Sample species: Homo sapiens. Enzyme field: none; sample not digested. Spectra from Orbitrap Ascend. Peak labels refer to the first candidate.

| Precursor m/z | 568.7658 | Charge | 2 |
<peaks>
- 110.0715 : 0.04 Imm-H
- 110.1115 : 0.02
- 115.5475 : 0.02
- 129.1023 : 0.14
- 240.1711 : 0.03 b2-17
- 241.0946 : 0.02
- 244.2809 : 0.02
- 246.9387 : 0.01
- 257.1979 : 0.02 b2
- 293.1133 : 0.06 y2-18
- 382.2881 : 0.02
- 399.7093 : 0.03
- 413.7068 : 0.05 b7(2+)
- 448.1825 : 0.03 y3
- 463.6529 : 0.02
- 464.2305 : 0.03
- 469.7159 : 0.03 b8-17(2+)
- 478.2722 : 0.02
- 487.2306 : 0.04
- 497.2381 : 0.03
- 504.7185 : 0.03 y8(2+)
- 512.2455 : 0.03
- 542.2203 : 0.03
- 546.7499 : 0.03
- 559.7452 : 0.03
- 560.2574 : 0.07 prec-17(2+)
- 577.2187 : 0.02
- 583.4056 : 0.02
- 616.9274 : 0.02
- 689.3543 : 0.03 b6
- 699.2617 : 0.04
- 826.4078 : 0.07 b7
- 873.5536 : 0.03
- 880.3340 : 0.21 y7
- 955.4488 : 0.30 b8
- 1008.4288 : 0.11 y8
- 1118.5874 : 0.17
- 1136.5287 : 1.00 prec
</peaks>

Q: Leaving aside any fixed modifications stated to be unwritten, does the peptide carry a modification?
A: None.

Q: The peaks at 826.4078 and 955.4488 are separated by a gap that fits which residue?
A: Here the gap is 129.0410, a match for glutamate (E) with its residue mass of 129.0426.

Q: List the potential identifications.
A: KKSSEEHEY (99%)

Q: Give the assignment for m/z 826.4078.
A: m/z 826.4078 corresponds to b7, i.e. the first 7 residues (KKSSEEH), charge 1+.

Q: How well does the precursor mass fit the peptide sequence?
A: Referenced to the computed m/z of 568.7646, the error is +2.2 ppm.